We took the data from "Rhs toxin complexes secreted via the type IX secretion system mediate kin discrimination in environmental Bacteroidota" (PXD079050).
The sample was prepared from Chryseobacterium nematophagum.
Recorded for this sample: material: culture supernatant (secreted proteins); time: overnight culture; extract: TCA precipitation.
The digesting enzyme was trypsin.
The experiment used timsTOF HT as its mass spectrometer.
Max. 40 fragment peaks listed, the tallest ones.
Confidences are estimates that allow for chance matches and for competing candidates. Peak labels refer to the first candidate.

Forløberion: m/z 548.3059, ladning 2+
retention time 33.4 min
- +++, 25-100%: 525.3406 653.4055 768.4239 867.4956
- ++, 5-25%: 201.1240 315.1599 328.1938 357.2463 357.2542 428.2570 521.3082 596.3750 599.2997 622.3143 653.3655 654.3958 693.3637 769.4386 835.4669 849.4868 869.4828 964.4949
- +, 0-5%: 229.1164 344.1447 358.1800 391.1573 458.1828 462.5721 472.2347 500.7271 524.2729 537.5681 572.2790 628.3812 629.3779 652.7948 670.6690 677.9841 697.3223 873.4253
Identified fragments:
201.1240 a2
229.1164 b2
357.2463 y3
525.3406 y5
596.3750 y6
653.4055 y7
768.4239 y8
849.4868 y9-H2O
867.4956 y9
Candidates:
  DIVDGAPAPIK, probability 99%
Molecular formula: C49H82N12O16
Calculated monoisotopic mass: 1094.5972 Da
Bond coverage: 6 of 10
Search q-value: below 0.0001
Source protein: Large ribosomal subunit protein bL12 (rplL, A0A3M7L5P5)
Species: Chryseobacterium nematophagum
Precursor neutral mass: 1094.597 Da